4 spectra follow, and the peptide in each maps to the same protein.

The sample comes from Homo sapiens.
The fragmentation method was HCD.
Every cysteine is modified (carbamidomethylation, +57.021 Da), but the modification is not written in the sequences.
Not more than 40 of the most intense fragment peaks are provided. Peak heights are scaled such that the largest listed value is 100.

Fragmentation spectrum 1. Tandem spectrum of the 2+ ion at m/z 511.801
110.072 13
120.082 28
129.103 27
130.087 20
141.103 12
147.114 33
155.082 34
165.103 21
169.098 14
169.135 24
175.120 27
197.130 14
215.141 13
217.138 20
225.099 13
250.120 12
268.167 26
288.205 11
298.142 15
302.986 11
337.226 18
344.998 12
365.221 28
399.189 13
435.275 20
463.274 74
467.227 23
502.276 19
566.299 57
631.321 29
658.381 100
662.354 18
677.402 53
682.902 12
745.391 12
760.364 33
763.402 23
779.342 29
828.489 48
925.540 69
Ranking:
- PPGLPAETIK, probability 0.99
Fragment matches:
147.11: y1
658.38: y6
828.49: y8
925.54: y9
463.27: y9++
365.22: b4
662.35: b7
763.40: b8
129.10: y1-H2O
130.09: y1-NH3
745.39: b8-H2O
337.23: a4
268.17: int(PGL)
298.14: int(PAE)
399.19: int(PAET)

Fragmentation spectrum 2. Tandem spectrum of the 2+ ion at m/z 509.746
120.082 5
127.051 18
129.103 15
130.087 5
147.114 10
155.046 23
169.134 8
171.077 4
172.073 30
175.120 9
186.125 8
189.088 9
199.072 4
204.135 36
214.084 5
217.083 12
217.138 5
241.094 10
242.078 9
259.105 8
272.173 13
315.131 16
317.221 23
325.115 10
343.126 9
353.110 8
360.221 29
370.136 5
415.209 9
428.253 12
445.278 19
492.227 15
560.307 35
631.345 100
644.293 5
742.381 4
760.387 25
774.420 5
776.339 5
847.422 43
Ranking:
- GNSEADQLGK, probability 0.99
Fragment matches:
147.11: y1
204.14: y2
317.22: y3
445.28: y4
560.31: y5
631.35: y6
760.39: y7
847.42: y8
172.07: b2
259.11: b3
129.10: y1-H2O
130.09: y1-NH3
186.13: y2-H2O
428.25: y4-NH3
742.38: y7-H2O
415.21: y8-H2O++
155.05: b2-NH3
241.09: b3-H2O
242.08: b3-NH3
370.14: b4-H2O
189.09: int(SE-CO)
199.07: int(SE-H2O)
217.08: int(SE)
315.13: int(ADQ)

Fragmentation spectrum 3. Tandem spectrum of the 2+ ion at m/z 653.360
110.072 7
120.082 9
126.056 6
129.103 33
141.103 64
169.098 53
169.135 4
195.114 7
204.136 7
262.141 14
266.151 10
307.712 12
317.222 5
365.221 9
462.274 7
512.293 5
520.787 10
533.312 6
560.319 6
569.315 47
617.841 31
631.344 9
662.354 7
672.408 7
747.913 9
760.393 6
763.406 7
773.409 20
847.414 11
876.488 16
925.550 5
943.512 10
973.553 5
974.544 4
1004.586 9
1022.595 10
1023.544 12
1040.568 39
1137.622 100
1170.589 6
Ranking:
- APPPGLPAETIKD, probability 0.99
Fragment matches:
262.14: y2
773.41: y7
943.51: y9
1040.57: y10
520.79: y10++
1137.62: y11
569.32: y11++
617.84: y12++
169.10: b2
266.15: b3
533.31: b6
1023.54: y10-NH3
141.10: a2
195.11: int(PP)
365.22: int(PPGL)
462.27: int(PPPGL)

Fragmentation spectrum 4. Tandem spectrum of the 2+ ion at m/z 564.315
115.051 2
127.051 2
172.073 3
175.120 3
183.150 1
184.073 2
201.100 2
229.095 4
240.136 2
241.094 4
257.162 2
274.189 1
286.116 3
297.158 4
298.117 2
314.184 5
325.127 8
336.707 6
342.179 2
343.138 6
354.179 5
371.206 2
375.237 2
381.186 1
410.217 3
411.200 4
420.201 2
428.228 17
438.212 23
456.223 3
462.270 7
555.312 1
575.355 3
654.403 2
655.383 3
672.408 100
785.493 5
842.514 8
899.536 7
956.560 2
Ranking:
- GGGGGGLPISTVR, probability 0.99
Fragment matches:
175.12: y1
274.19: y2
375.24: y3
462.27: y4
575.36: y5
672.41: y6
336.71: y6++
785.49: y7
842.51: y8
899.54: y9
956.56: y10
115.05: b2
172.07: b3
229.10: b4
286.12: b5
343.14: b6
456.22: b7
257.16: y2-NH3
654.40: y6-H2O
655.38: y6-NH3
325.13: b6-H2O
438.21: b7-H2O
201.10: a4
428.23: a7
555.31: prec-H2O++

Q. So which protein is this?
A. Cyclin-dependent kinase 4 (CDK4, P11802).

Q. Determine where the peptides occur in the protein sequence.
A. GGGGGGLPISTVR (43-55), APPPGLPAETIKD (107-119), PPGLPAETIK (109-118), GNSEADQLGK (216-225).

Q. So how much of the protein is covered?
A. Sequence coverage is 12% (36 of 303 residues).